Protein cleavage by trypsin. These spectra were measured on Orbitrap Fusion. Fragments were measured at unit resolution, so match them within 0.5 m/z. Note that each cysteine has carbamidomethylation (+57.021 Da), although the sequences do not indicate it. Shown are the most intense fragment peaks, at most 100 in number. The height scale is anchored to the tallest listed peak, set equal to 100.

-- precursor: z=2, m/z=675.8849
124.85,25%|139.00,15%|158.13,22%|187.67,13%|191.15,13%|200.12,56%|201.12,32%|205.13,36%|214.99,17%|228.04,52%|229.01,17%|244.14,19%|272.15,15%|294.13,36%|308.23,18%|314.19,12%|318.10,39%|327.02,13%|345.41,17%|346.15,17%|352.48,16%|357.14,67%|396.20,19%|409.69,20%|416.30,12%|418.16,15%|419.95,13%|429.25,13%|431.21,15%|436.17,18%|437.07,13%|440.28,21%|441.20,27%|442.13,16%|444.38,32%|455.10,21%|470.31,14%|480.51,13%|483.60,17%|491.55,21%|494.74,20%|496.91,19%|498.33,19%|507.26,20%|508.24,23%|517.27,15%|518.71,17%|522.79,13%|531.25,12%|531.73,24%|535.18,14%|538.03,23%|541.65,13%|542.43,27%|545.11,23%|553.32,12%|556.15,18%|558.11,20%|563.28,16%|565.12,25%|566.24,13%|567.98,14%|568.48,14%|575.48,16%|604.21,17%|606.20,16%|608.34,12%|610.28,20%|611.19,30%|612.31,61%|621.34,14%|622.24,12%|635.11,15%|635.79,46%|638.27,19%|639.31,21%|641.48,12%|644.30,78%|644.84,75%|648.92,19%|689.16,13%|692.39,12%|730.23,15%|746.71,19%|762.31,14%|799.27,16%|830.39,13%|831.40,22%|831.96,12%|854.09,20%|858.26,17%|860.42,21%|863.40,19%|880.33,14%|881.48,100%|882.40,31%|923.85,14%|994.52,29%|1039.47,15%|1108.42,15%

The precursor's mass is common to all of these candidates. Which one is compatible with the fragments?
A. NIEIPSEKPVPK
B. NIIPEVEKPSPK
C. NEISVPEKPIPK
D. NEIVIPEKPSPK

Answer: A, NIEIPSEKPVPK. Matched b and y fragment ions: 9 for A, 4 for B, 4 for C and 5 for D.

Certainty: 0.95
Matched peaks: 200.12: a2+, 228.04: b2+, 244.14: y2+, 357.14: b3+, 440.28: y4+, 470.31: b4+, 568.48: y5+, 881.48: y8+, 882.40: y8+ 13C, 994.52: y9+